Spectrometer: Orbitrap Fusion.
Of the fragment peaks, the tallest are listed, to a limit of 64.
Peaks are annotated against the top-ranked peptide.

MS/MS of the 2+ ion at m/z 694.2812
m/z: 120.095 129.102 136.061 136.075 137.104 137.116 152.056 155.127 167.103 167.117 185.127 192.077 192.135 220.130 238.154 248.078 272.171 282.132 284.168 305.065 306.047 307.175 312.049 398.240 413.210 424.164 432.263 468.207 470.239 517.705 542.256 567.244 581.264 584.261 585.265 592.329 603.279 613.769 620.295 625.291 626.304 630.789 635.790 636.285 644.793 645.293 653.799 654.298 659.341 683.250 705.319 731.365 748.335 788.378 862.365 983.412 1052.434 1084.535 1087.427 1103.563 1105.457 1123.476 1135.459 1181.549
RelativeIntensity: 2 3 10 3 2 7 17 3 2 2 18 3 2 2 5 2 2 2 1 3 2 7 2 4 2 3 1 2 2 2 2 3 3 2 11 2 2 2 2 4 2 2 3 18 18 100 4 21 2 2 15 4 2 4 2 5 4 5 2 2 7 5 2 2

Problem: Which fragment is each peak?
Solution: y1 = 185.127, y4 = 542.256, y5 = 705.319, y7 = 983.412, b2 = 238.154, y1-H2O = 167.117, y8-H3PO4 = 1052.434, y9-H3PO4 = 1123.476, b3-H3PO4 = 307.175, b4-H3PO4 = 470.239, b5-H3PO4 = 585.265, b6-H3PO4 = 748.335, b7-H3PO4 = 862.365, b9-H3PO4 = 1105.457, precursor-H3PO4 2+ = 645.293, immonium Y = 136.075

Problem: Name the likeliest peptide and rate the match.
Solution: R(+10)AS(ph)YDYNQDR(+10)
Conf.: near certain, 99%
Other candidates: none